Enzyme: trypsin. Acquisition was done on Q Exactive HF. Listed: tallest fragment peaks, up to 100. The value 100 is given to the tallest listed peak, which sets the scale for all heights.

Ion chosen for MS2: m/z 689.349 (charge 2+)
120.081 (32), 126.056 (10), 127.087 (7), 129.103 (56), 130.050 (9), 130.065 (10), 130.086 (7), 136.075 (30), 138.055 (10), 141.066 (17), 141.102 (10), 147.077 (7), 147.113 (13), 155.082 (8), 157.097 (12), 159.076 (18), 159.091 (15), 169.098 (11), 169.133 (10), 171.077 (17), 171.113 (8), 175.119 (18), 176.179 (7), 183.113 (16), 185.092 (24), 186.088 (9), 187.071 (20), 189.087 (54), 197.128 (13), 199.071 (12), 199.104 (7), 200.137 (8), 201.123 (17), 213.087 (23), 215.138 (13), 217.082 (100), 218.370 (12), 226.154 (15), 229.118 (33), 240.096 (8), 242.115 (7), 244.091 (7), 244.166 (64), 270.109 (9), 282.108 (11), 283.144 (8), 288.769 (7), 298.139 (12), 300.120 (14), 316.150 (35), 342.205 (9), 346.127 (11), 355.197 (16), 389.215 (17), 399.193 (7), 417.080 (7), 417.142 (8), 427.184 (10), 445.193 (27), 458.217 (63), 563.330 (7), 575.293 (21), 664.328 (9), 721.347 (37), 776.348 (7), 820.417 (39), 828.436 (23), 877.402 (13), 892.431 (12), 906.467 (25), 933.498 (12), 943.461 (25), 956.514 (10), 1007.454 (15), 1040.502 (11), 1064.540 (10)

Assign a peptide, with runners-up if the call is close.
SEVEIVGGSFEPK (secure, 99%)

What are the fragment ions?
217.082 b2, 244.166 y2, 129.103 y1-18, 189.087 a2, 820.417 y8, 721.347 y7, 316.150 b3, 120.081 imm F, 445.193 b4, 355.197 y3-18, 226.154 y2-18, 147.113 y1, 933.498 y9, 298.139 b3-18, 199.071 b2-18, 427.184 b4-18, 664.328 y6, 342.205 int VEI, 130.086 y1-17

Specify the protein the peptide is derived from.
Elongation factor Tu (Aud_008344, A0A8E0QWX0, Aspergillus udagawae), residues 283 to 295; the same sequence is also encoded elsewhere (other genes: 3).